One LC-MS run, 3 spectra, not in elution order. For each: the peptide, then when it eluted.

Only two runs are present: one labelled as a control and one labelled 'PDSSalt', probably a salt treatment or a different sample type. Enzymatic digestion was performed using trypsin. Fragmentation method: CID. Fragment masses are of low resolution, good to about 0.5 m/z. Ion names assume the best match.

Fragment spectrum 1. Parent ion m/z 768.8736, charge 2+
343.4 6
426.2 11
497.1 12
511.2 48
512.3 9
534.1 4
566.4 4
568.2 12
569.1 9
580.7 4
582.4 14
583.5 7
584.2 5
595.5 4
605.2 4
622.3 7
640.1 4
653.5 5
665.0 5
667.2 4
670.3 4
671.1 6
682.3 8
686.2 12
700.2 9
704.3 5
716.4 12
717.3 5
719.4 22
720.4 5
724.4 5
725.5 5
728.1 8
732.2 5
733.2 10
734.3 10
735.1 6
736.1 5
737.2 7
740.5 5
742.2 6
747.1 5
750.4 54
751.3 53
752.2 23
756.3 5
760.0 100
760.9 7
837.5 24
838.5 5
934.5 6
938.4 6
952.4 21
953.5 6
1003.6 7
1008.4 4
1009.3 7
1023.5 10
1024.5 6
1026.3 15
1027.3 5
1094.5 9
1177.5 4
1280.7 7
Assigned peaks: y5+ at 511.2; y6+ at 582.4; y8+ at 750.4; y9+ at 837.5; y10+ at 952.4; y11+ at 1023.5; y12+ at 1094.5; y13++ at 605.2; y14+ at 1280.7; b7+ at 700.2; b11+ at 1026.3; b4-NH3+ at 426.2; b5-NH3+ at 497.1; b6-NH3+ at 568.2; b7-H2O+ at 682.3; b10-NH3+ at 938.4; b11-H2O+ at 1008.4; b11-NH3+ at 1009.3; b13-NH3+ at 1177.5; precursor-H2O++ at 760.0; y6+ isotope at 583.5; y9+ isotope at 838.5; y10+ isotope at 953.5; y11+ isotope at 1024.5; b11+ isotope at 1027.3
Matches:
* QQADAADSPAAPAPAR (prob. 99%)
Elution time: 24.9 minutes

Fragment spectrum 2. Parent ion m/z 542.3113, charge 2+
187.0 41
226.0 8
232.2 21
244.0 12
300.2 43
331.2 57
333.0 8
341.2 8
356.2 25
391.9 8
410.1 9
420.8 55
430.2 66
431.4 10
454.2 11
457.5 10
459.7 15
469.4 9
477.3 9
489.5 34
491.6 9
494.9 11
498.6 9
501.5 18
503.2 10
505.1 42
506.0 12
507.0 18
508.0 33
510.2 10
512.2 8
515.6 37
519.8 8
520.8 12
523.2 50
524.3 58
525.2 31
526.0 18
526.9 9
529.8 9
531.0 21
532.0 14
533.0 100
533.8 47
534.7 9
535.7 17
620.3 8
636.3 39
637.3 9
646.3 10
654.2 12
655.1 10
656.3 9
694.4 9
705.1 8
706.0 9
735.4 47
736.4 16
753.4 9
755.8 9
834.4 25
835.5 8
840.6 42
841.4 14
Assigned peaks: y2+ at 232.2; y3+ at 331.2; y4+ at 430.2; y8+ at 840.6; y8++ at 420.8; b2+ at 244.0; b3+ at 341.2; b6+ at 654.2; b7+ at 753.4; b2-H2O+ at 226.0; b4-H2O+ at 410.1; b5-H2O+ at 523.2; b6-H2O+ at 636.3; b7-H2O+ at 735.4; b8-H2O+ at 834.4; precursor-H2O++ at 533.0; y4+ isotope at 431.4; y8+ isotope at 841.4
Matches:
* ENPSILVVGR (prob. 99%)
Elution time: 44.7 minutes

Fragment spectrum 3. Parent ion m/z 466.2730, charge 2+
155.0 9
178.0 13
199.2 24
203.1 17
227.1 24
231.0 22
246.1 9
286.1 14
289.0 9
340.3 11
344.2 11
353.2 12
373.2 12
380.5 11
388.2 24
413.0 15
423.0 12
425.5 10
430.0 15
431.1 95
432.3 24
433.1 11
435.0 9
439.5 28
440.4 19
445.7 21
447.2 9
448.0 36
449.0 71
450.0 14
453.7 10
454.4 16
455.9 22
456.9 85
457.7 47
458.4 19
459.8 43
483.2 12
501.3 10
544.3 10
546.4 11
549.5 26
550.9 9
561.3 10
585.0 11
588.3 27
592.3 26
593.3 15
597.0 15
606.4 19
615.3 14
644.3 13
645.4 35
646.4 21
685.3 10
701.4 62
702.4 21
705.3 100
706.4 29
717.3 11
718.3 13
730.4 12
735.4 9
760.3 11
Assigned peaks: y2+ at 246.1; y4+ at 388.2; y5+ at 501.3; y6+ at 588.3; y7+ at 701.4; b2+ at 231.0; b3+ at 344.2; b4+ at 431.1; b5+ at 544.3; b6+ at 615.3; a2+ at 203.1; precursor-H2O++ at 456.9; b4+ isotope at 432.3; y7+ isotope at 702.4
Matches:
* VMISLAAAR (prob. 99%)
Elution time: 42.9 minutes